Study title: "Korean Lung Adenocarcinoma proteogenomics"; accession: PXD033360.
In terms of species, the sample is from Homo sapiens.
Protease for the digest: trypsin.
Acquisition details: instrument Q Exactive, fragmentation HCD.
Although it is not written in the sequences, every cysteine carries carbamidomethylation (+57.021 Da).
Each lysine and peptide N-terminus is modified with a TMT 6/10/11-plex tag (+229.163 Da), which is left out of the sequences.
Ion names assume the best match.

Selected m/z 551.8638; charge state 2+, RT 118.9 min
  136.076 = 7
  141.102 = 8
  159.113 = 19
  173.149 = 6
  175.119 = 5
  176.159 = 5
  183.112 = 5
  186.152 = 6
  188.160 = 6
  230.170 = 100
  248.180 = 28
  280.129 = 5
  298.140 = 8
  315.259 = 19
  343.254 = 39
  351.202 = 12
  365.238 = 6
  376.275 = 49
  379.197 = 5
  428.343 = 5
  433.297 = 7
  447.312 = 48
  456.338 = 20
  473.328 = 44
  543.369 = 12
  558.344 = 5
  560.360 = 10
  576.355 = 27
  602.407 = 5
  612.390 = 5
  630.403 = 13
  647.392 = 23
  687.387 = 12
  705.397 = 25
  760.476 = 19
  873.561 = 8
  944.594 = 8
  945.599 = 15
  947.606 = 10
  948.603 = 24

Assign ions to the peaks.
136.08  imm Y
175.12  y1
230.17  intact tag
315.26  a1
343.25  b1
428.34  a2
456.34  b2
647.39  y5
760.48  y6

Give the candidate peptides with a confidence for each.
LLYPIVR - 85%; or something unlisted - 15%

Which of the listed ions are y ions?
y1, y5 and y6.

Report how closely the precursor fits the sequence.
The m/z should be 551.8629 in theory, so the error is +1.6 ppm.

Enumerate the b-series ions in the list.
b1 and b2.